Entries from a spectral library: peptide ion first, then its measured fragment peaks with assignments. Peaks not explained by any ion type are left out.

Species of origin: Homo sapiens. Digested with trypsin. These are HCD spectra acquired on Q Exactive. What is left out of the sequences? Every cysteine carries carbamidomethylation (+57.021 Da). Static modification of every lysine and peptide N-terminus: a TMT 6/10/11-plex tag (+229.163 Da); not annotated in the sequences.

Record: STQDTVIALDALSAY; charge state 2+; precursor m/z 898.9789
(861.451,1.00) <b6>
(762.383,0.45) <b5>
(1045.573,0.40) <b8>
(974.538,0.31) <b7>
(230.170,0.23) <cleaved tag>
(661.337,0.23) <b4>
(300.156,0.18) <int. ALD>
(744.370,0.17) <b5-H2O>
(185.128,0.15) <int. IA>
(833.459,0.11) <a6>
(843.439,0.10) <b6-H2O>
(157.133,0.09) <int. IA-CO>
(229.118,0.07) <int. LD>
(182.081,0.07) <y1>
(1273.683,0.06) <b10>
(413.240,0.04) <int. IALD>
(159.076,0.03) <int. SA>
(187.072,0.03) <int. DA>
(201.124,0.03) <int. TV>
(136.076,0.03) <immonium Y>
(254.149,0.03) <int. ALS-H2O>
(272.160,0.02) <int. ALS>
(546.306,0.02) <b3>
(371.193,0.02) <int. ALDA>
(183.113,0.02) <int. TV-H2O>
(418.251,0.02) <b2>
Probability correct: 98%

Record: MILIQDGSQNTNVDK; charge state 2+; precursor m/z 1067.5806
(587.379,1.00) <b3>
(230.170,0.97) <cleaved tag>
(474.294,0.82) <b2>
(376.275,0.75) <y1>
(361.211,0.68) <b1>
(700.462,0.40) <b4>
(943.549,0.27) <b6>
(1191.614,0.26) <y9>
(491.304,0.26) <y2>
(333.216,0.25) <a1>
(805.465,0.20) <y5>
(446.301,0.19) <a2>
(828.523,0.19) <b5>
(1306.648,0.16) <y10>
(590.369,0.14) <y3>
(1547.798,0.12) <y12>
(704.414,0.08) <y4>
(1434.697,0.06) <y11>
(1087.596,0.05) <b8>
(919.500,0.05) <y6>
(559.382,0.05) <a3>
Probability correct: 99%

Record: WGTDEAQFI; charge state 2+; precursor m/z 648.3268
(818.388,1.00) <b5>
(120.081,1.00) <immonium F>
(689.346,0.85) <b4>
(889.426,0.32) <b6>
(1017.484,0.28) <b7>
(279.170,0.24) <y2>
(230.170,0.20) <cleaved tag>
(790.393,0.18) <a5>
(989.490,0.17) <a7>
(861.429,0.16) <a6>
(574.318,0.15) <b3>
(416.249,0.14) <b1>
(473.270,0.10) <b2>
(132.102,0.08) <y1>
(200.103,0.06) <int. AQ>
(388.255,0.06) <a1>
(245.077,0.06) <int. DE>
(546.324,0.04) <a3>
(556.308,0.04) <b3-H2O>
(800.380,0.04) <b5-H2O>
(389.219,0.03) <y3-H2O>
(671.334,0.01) <b4-H2O>
(871.419,0.01) <b6-H2O>
Probability correct: 99%